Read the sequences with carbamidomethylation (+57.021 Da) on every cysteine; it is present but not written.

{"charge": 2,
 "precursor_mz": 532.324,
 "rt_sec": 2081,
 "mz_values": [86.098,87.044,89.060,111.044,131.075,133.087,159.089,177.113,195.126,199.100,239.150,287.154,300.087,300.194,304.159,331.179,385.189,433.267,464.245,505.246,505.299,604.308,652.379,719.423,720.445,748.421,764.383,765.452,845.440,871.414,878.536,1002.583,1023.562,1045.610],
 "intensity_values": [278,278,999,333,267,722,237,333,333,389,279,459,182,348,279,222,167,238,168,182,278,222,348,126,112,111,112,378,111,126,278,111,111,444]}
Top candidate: no reliable match
Measured neutral mass: 1062.633 Da

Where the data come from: The sample under study is from Schistosoma haematobium. The sample: run type: fraction series; strain: Egyptian strain; extract: OFFGEL fraction, trypsin digest; fraction: 22. The sample was digested using trypsin. Data were collected on TripleTOF 5600.